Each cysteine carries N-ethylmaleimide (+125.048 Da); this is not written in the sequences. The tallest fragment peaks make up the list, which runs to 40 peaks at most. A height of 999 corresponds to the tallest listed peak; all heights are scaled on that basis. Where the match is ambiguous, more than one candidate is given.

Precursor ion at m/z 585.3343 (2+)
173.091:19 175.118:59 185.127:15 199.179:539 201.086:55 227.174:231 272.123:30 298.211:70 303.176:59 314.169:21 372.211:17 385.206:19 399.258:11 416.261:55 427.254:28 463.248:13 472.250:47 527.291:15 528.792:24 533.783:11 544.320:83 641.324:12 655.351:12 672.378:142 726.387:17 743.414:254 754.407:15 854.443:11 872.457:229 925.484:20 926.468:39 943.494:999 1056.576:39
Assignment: LIAEAQQIQR, 99%
Modified residues: none
Elemental formula: C50H88N16O16
Calculated monoisotopic mass: 1168.6564 Da
Backbone bonds with an ion: 9 of 9
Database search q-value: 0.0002
Observed mass: 1168.654 Da
Marked peaks: 173.091 is internal AE-CO, 175.118 is y1, 185.127 is internal IA, 199.179 is a2, 201.086 is internal AE, 227.174 is b2, 272.123 is internal AEA, 298.211 is b3, 303.176 is y2, 314.169 is internal IAE, 372.211 is y6^2, 385.206 is internal IAEA, 399.258 is a4, 416.261 is y3, 427.254 is b4, 463.248 is y8-H2O^2, 472.250 is y8^2, 527.291 is y4-NH3, 528.792 is y9^2, 544.320 is y4, 655.351 is y5-NH3, 672.378 is y5, 726.387 is y6-NH3, 743.414 is y6, 754.407 is b7, 854.443 is y7-H2O, 872.457 is y7, 925.484 is y8-H2O, 926.468 is y8-NH3, 943.494 is y8, 1056.576 is y9

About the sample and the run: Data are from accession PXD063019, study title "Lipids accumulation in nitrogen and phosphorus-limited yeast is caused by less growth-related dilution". The study's record names Yarrowia lipolytica and Rhodotorula toruloides. Sample details: strain: IFO0880; material: cells; method: label-free data-dependent acquisition, Orbitrap Fusion Lumos. Digest: trypsin. Fragmentation | HCD.